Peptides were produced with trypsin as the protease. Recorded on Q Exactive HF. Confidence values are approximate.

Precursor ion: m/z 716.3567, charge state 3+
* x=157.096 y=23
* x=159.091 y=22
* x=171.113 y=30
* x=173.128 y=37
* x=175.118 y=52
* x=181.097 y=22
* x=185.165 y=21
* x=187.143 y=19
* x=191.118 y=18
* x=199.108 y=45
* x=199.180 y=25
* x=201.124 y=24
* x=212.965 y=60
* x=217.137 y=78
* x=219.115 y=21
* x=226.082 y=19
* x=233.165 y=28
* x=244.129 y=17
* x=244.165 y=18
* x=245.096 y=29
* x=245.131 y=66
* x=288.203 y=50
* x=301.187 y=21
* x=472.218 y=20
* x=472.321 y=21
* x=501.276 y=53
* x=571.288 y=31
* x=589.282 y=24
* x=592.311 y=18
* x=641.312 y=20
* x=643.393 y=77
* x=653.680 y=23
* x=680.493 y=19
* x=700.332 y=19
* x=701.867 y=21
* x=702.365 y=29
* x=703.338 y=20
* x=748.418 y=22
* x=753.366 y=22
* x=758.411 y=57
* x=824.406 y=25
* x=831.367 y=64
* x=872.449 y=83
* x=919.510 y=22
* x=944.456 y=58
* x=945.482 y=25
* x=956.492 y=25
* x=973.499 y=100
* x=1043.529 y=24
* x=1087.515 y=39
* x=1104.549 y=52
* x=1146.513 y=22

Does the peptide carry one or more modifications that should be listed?
Yes. To report: oxidation on M6.

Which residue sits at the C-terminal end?
Arginine, written R.

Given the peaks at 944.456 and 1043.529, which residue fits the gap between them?
Gap 99.073: valine (V), residue mass 99.068.

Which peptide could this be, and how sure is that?
MLLDPM[+15.9949]GGIVMTNDGNAILR (95%)

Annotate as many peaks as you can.
171.113	int(GI)
175.118	y1
217.137	a2
245.096	int(PM[+15.9949])
245.131	b2
288.203	y2
472.218	int(PM[+15.9949]GGI)
472.321	y4
571.288	int(PM[+15.9949]GGIV)
643.393	y6
758.411	y7
831.367	b8
872.449	y8
944.456	b9
956.492	y9-NH3
973.499	y9
1043.529	b10
1087.515	y10-NH3
1104.549	y10

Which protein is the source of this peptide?
T-complex protein 1 subunit gamma (CCT3, Q3T0K2), residues 49 to 68.

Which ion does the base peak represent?
At m/z 973.499: y9, corresponding to the last 9 residues (TNDGNAILR), charge 1+.

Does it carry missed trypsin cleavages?
No.

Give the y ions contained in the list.
y1, y2, y4, y6, y7, y8, y9 and y10.